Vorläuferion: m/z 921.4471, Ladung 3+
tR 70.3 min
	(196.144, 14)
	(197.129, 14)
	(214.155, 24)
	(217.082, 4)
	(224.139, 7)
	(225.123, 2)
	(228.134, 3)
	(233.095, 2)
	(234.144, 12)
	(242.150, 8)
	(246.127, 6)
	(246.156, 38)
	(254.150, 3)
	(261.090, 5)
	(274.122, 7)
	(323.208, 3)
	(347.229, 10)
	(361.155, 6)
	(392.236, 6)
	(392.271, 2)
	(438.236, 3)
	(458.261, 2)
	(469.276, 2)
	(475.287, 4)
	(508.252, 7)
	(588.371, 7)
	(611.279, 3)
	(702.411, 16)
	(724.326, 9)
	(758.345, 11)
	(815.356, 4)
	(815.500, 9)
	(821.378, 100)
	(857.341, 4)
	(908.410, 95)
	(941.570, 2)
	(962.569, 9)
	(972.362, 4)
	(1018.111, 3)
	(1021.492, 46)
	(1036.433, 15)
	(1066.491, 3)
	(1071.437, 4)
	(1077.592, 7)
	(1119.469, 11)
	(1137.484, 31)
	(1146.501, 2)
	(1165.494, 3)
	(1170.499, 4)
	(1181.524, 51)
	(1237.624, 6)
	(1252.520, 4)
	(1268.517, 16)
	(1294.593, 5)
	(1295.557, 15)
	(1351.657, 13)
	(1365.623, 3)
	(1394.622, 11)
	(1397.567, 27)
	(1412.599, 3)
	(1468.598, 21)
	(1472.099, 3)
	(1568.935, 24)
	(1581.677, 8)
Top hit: QIVDFDDHLNDVNC(+57.02)DFLNLQLSK, 90%
Calculated mass: 2761.3017 Da; Error: +6.4 ppm; Matched intensity: 22%; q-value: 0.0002; Taxon: Schistosoma mansoni; Neutral mass: 2761.319 Da; Order taken from the database: Q1-I2, V3-V12, S22-K23
Ion assignments: a2 at 214.16, b2-H2O at 224.14, b2-NH3 at 225.12, y2 at 234.14, b2 at 242.15, b3-H2O at 323.21, y3 at 347.23, b4-H2O at 438.24, y4-NH3 at 458.26, int LNLQ at 469.28, y4 at 475.29, y5 at 588.37, y6 at 702.41, b7-H2O at 815.36, y7 at 815.50, y8 at 962.57, b9-NH3 at 1066.49, y9 at 1077.59, y10 at 1237.62, b11-NH3 at 1295.56, y11 at 1351.66, b12-NH3 at 1394.62

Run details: Organism of origin: Schistosoma mansoni. Sample conditions: material: esophageal fragment; time: adult, 45 days after mouse infection. Digestion enzyme: trypsin.